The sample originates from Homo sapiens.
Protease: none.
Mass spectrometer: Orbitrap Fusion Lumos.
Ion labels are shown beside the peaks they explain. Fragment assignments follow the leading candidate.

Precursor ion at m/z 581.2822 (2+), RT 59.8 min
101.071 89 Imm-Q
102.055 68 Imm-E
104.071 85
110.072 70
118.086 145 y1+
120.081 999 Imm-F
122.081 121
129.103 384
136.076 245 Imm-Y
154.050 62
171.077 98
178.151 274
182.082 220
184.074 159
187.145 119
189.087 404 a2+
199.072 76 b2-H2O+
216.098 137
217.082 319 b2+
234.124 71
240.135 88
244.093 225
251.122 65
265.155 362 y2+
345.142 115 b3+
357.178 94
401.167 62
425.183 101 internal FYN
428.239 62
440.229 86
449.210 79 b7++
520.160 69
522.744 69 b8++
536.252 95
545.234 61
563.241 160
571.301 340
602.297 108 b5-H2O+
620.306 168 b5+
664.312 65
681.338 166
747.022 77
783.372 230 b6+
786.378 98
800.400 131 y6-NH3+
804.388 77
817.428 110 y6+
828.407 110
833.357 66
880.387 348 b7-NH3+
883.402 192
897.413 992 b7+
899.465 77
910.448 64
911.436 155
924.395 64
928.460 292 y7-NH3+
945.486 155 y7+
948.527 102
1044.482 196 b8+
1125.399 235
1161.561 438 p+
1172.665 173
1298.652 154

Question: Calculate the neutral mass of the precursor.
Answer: Result 1160.550 Da; calc: (m/z − 1.00728) × 2.

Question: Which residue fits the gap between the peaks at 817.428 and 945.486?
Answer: Subtraction gives 128.058, which matches the residue mass of glutamine (Q) (128.059).

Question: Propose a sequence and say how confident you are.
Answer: SEQKFYNFV (almost certain)